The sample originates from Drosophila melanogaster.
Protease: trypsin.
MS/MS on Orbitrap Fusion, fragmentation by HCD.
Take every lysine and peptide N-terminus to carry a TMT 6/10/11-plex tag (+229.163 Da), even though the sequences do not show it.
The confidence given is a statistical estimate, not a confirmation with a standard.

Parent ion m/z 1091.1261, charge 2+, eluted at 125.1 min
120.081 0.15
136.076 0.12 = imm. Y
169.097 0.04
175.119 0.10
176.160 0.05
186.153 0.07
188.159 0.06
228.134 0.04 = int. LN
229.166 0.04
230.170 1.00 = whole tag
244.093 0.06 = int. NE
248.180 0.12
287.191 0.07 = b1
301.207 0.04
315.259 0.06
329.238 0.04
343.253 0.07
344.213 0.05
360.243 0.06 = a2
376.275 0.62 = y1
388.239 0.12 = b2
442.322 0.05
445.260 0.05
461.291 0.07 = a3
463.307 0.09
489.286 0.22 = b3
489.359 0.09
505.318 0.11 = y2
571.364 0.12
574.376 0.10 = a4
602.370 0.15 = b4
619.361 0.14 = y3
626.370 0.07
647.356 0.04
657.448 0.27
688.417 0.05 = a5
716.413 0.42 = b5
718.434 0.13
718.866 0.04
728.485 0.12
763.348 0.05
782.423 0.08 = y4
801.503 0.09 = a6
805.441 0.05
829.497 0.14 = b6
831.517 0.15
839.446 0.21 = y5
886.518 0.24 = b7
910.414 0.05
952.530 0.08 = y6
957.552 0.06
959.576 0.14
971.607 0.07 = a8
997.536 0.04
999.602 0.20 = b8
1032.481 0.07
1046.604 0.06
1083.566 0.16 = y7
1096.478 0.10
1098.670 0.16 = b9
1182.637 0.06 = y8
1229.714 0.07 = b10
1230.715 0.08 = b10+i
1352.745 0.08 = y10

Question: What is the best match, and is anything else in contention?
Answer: GTTLNLGLVMLGYNEK
Estimated confidence: 0.99
Other contenders: n/a
Likely also present: M(ox)EQEFGEYFTGVVQGDTIEEIYSK/3 at m/z 1091.87, with 463.307: y2, 626.370: y3, 763.348: b4, 910.414: b5, 997.536: y6, 1096.478: b7